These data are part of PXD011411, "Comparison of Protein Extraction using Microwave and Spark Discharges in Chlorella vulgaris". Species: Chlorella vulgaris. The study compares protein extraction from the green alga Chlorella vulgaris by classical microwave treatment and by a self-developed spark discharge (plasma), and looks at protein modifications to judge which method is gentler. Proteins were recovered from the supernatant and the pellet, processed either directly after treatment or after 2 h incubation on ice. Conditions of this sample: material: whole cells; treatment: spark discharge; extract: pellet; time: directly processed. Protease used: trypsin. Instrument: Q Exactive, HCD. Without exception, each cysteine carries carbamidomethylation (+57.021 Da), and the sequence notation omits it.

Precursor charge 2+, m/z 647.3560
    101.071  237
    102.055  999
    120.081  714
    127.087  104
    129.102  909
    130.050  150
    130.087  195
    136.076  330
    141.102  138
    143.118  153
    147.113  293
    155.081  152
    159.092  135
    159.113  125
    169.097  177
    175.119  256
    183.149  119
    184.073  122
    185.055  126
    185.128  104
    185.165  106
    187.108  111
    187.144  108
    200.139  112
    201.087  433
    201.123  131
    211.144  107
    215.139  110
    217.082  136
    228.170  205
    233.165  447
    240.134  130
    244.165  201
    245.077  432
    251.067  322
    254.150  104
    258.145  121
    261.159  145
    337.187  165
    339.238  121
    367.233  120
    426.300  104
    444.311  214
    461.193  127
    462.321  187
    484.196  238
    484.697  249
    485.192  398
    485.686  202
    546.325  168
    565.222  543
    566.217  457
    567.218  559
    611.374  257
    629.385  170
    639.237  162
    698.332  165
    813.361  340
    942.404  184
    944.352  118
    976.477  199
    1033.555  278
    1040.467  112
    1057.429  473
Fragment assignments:
- 147.11: y(1) +K
- 546.33: y(5)
- 1033.56: y(10)
- 261.16: b(2) +IF
- 129.10: y(1)-H2O
- 130.09: y(1)-NH3
- 258.15: y(2)-NH3
- 233.17: a(2)
- 101.07: imm Q
- 102.06: imm E
- 120.08: imm F
First choice: IFGTTEVASLQK
Probability correct: 90%
Modifications: none; Formula: C58H96N14O19; Mass error: -0.1 ppm; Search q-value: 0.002; Protein's organism: Chlorella vulgaris